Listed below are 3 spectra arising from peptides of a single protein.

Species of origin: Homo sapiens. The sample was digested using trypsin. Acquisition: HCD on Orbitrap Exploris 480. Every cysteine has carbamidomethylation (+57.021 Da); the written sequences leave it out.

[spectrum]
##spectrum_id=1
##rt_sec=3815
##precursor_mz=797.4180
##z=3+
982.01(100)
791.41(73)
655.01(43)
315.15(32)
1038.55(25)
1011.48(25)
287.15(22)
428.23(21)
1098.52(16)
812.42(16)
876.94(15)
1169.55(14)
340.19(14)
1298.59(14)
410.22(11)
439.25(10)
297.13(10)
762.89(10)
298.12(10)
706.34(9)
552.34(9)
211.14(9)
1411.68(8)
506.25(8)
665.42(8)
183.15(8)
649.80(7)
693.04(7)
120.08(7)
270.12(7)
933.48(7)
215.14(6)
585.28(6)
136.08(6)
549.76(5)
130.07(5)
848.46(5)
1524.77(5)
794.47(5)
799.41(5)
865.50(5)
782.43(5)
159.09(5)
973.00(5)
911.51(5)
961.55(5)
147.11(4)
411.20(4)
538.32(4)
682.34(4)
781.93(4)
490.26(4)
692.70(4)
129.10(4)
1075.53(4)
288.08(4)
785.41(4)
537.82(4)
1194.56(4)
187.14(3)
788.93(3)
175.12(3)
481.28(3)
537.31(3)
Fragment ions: 147.11 is y1+; 490.26 is y4+; 799.41 is y7+; 1011.48 is y9+; 506.25 is y9++; 1098.52 is y10+; 549.76 is y10++; 1169.55 is y11+; 585.28 is y11++; 1298.59 is y12+; 649.80 is y12++; 1411.68 is y13+; 706.34 is y13++; 1524.77 is y14+; 762.89 is y14++; 812.42 is y15++; 876.94 is y16++; 933.48 is y17++; 982.01 is y18++; 655.01 is y18+++; 1038.55 is y19++; 692.70 is y19+++; 315.15 is b2+; 428.23 is b3+; 129.10 is y1-H2O+; 973.00 is y18-H2O++; 297.13 is b2-H2O+; 298.12 is b2-NH3+; 410.22 is b3-H2O+; 411.20 is b3-NH3+; 848.46 is b7-H2O+; 961.55 is b8-H2O+; 287.15 is a2+; 791.41 is parent-H2O+++; 183.15 is internal LP-CO; 211.14 is internal LP; 340.19 is internal PLE; 439.25 is internal PLEV; 552.34 is internal PLEVL; 665.42 is internal PLEVLL; 159.09 is imm. W; 693.04 is y19+++ isotope
Sequences that fit:
* QWLPLEVLLEASPDHATSQQK [99%]

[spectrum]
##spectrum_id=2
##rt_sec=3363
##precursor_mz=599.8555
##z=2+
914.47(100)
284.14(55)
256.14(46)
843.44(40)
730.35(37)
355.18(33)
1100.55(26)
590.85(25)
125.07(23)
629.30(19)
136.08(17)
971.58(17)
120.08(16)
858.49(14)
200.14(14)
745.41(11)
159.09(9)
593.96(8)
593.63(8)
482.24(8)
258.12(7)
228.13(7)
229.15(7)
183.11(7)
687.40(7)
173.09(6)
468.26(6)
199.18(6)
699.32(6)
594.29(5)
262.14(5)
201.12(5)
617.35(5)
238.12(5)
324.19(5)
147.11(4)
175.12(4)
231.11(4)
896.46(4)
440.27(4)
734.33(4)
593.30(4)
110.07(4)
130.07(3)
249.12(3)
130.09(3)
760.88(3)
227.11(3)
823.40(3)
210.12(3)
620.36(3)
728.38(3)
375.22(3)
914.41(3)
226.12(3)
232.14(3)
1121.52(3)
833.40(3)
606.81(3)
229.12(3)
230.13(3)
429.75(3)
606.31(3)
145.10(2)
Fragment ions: 147.11 is y1+; 262.14 is y2+; 375.22 is y3+; 617.35 is y5+; 745.41 is y6+; 858.49 is y7+; 429.75 is y7++; 971.58 is y8+; 228.13 is b2+; 130.09 is y1-NH3+; 728.38 is y6-NH3+; 210.12 is b2-H2O+; 324.19 is b3-NH3+; 200.14 is a2+; 590.85 is parent-H2O++
Sequences that fit:
* QVILQELLDK [99%]

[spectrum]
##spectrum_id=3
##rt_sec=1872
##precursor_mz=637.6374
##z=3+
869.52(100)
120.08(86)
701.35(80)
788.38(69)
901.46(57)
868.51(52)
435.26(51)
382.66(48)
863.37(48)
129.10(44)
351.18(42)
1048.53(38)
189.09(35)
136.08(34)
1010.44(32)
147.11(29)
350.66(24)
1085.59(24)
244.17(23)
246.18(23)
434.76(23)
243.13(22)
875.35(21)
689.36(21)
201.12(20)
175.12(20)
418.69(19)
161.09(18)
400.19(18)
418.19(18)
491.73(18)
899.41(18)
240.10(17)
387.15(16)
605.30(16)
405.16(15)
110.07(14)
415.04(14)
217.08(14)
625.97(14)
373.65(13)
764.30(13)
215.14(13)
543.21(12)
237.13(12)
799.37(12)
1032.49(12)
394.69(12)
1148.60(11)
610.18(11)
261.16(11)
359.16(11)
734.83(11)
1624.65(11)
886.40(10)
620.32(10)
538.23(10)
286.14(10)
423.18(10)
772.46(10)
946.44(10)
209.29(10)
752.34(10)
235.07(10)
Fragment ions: 147.11 is y1+; 246.18 is y2+; 701.35 is y6+; 351.18 is y6++; 788.38 is y7+; 394.69 is y7++; 901.46 is y8+; 1048.53 is y9+; 235.07 is b2+; 764.30 is b6+; 382.66 is b6++; 863.37 is b7+; 1010.44 is b8+; 129.10 is y1-H2O+; 373.65 is b6-H2O++; 799.37 is b7-CH4SO+; 423.18 is b7-H2O++; 946.44 is b8-CH4SO+; 161.09 is internal ST-CO; 189.09 is internal ST; 201.12 is internal LS; 261.16 is internal FL; 110.07 is imm. H; 120.08 is imm. F; 136.08 is imm. Y
Sequences that fit:
* M(ox)STYHQVFLSPNEDVK [99%]

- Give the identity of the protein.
  WD repeat- and FYVE domain-containing protein 4 (WDFY4, Q6ZS81).